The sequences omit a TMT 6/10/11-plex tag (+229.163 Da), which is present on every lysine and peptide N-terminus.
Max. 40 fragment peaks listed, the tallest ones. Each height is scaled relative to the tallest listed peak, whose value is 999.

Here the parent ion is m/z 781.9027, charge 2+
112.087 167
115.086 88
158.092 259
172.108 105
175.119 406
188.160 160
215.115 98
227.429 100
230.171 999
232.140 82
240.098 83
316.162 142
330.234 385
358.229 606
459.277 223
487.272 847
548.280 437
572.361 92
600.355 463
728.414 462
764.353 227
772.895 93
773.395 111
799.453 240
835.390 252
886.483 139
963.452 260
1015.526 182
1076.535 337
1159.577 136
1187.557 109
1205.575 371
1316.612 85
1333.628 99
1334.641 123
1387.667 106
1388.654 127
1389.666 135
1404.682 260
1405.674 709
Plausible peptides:
1) QEIQASESGATGR 0.99
Chemical formula: C60[13C]4H108N19[15N]O25
Calculated mass: 1561.7899 Da
Backbone bonds with an ion: 10 of 12
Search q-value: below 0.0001
Protein: Spindle and centriole-associated protein 1 (SPICE1, Q8N0Z3)
Protein positions: 460-472
Measured neutral mass: 1561.791 Da
Assignments:
immonium R-17: 112.087
y1-17: 158.092
y1: 175.119
y2-17: 215.115
intact tag: 230.171
y2: 232.140
y3-17: 316.162
a1: 330.234
b1: 358.229
a2: 459.277
b2: 487.272
y6: 548.280
a3: 572.361
b3: 600.355
b4: 728.414
y8: 764.353
prec-18^2+: 772.895
prec-17^2+: 773.395
b5: 799.453
y9: 835.390
b6: 886.483
y10: 963.452
b7: 1015.526
y11: 1076.535
b9: 1159.577
y12-18: 1187.557
y12: 1205.575

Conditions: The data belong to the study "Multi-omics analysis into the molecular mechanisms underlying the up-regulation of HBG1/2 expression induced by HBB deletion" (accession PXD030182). Sample origin: Homo sapiens. Sample conditions: strain: HUDEP2; material: cells; mixed conditions: wild type and HBB knockout. Proteolysis: trypsin. For these measurements the instrument was LTQ Orbitrap and fragmentation was done by HCD.